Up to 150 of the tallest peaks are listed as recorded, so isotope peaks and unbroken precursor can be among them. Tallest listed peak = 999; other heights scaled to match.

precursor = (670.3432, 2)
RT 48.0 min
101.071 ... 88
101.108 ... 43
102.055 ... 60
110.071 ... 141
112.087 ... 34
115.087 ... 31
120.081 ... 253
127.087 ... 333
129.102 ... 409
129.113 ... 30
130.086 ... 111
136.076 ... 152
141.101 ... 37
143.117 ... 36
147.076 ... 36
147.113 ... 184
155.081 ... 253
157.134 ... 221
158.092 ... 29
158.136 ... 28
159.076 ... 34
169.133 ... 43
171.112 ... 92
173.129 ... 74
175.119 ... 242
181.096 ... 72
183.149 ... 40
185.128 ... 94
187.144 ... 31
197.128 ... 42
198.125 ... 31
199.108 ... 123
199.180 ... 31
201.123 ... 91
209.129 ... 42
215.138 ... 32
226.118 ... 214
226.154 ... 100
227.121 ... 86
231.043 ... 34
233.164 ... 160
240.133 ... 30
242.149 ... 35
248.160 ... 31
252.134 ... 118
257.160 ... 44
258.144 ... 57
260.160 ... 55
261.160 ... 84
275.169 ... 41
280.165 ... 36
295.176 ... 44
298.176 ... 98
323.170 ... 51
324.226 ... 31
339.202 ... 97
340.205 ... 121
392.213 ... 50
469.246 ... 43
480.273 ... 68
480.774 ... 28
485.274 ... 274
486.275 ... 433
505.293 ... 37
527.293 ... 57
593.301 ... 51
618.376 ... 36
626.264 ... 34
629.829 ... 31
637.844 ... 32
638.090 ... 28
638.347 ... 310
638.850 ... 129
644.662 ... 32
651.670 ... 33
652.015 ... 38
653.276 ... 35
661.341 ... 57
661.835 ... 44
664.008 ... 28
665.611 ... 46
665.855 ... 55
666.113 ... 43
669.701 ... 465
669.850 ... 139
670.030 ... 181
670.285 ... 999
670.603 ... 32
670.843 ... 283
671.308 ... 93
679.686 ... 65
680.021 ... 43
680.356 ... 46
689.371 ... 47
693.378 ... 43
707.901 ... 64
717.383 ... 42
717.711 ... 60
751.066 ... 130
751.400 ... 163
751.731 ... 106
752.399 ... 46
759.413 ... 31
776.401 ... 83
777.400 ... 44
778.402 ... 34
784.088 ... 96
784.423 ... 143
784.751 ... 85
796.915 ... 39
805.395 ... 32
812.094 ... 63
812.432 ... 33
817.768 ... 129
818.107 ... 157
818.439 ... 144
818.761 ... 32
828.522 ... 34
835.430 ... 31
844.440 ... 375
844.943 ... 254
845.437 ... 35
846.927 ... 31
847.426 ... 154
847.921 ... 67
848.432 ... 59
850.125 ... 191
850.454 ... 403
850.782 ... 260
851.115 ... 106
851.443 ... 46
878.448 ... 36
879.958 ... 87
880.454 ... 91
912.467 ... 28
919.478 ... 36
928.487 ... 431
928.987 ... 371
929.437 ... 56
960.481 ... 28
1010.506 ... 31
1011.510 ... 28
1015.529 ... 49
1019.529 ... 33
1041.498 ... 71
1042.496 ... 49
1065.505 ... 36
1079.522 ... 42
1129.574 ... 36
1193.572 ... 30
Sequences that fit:
* FLSDRWM(+15.99)LQK (prob. 0.90)
Mods: oxidation on M7; Chemical formula: C61H94N16O16S; Calculated mass: 1338.6754 Da; Error: -2.7 ppm; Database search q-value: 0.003; Protein match: Cystathionine beta-synthase (CBS, P35520); Position in protein: 385-394; Organism: Homo sapiens; Order not shown by the fragments: F1-L2, S3-W6, M7-L8
Fragment assignments:
101.071	Imm-Q
101.108	Imm-K
112.087	Imm-R-17
120.081	Imm-F
129.102	y1-18
129.113	Imm-R
130.086	y1-17
147.113	y1
233.164	a2
257.160	y2-18
258.144	y2-17
261.160	b2
275.169	y2
661.341	p-18(2+)
777.400	a6
778.402	a6 13C
805.395	b6
1015.529	y8-64
1065.505	b8
1079.522	y8
1129.574	b9-64
1193.572	b9

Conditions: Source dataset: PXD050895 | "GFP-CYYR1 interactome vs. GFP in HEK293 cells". Sample origin: Homo sapiens. Conditions of this sample: strain: HEK293; material: cell lysate; extract: GFP-Trap affinity pull-down. The proteins underwent trypsin digestion. Instrument: Q Exactive HF-X (fragmentation by HCD).